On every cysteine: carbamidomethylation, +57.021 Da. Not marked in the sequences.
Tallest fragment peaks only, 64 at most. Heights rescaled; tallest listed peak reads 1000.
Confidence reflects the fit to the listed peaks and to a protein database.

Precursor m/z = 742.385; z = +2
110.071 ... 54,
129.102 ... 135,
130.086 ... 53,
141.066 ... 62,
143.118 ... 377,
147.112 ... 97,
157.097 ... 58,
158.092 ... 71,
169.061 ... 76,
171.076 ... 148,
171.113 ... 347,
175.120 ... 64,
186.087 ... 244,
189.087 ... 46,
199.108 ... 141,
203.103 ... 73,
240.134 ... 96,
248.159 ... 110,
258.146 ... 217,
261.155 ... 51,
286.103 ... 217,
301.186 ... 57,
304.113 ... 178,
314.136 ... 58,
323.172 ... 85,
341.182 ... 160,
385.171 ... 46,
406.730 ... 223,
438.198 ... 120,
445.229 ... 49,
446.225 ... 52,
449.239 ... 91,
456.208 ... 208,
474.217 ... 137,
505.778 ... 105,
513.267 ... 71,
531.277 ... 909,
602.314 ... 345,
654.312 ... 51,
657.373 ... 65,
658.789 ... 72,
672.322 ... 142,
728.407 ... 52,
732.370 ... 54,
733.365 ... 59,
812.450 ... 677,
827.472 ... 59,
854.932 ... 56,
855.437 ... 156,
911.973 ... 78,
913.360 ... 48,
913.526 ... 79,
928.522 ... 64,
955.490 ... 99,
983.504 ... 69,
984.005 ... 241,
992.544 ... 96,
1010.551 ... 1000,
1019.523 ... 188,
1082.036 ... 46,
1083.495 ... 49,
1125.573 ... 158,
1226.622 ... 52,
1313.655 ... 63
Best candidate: GLSTDPTPIAPGETK [firm]
Mods: none
Monoisotopic mass: 1482.7566 Da
Matched intensity: 71%
Cleavages seen: 9 of 14
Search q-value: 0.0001
From protein: Methane monooxygenase/ammonia monooxygenase subunit B (F7D13_05015, A0ABX6EKH0)
Measured neutral mass: 1482.755 Da
Order not shown by the fragments: G1-L2, P6-T7, P8-I9, P11-E13
Peak labels: y1 = 147.112; y2 = 248.159; y5 = 531.277; y6 = 602.314; y8 = 812.450; y8 2+ = 406.730; y10 = 1010.551; y10 2+ = 505.778; y11 = 1125.573; y12 = 1226.622; y13 = 1313.655; b2 = 171.113; b3 = 258.146; b5 = 474.217; b7 = 672.322; y1-H2O = 129.102; y1-NH3 = 130.086; y5-H2O = 513.267; y10-H2O = 992.544; b3-H2O = 240.134; b4-H2O = 341.182; b5-H2O = 456.208; b7-H2O = 654.312; a2 = 143.118; a5 = 446.225; internal-ST-H2O = 171.076; internal-ST = 189.087; internal-PT = 199.108; internal-STD-H2O = 286.103; internal-STD = 304.113; internal-TDP = 314.136; internal-PGET = 385.171

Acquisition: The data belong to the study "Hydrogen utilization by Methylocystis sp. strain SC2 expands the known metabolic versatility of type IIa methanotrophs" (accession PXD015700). Sample source (organism): Methylocystis hydrogenophila. Experimental condition: strain: SC2; material: cells. The protease used was trypsin. The data come from Q Exactive.